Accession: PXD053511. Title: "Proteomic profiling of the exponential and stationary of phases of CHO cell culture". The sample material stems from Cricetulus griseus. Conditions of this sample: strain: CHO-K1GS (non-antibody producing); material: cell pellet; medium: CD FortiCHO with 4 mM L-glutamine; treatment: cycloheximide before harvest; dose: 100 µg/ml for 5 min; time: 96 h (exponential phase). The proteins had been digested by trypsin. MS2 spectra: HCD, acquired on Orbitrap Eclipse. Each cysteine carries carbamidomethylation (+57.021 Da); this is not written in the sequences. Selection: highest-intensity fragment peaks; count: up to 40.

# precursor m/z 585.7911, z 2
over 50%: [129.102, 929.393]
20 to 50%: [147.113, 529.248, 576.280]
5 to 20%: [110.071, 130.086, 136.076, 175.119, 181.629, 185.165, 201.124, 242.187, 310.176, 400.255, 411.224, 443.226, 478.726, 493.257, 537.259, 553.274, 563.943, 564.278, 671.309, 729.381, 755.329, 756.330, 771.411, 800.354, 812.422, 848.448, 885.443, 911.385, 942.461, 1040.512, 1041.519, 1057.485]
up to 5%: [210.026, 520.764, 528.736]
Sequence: LKEEMETYK
Confidence in the match: 0.99
Calculated mass: 1169.5638 Da
Bonds covered: 7 of 8
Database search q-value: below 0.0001
Assigned peaks: y(1)-H2O+ (129.102) | y(1)-NH3+ (130.086) | imm Y (136.076) | y(1)+ (147.113) | b(2)+ (242.187) | y(2)+ (310.176) | y(3)+ (411.224) | y(8)++ (529.248) | y(5)+ (671.309) | y(6)+ (800.354) | y(7)-H2O+ (911.385) | y(7)+ (929.393) | y(8)+ (1057.485)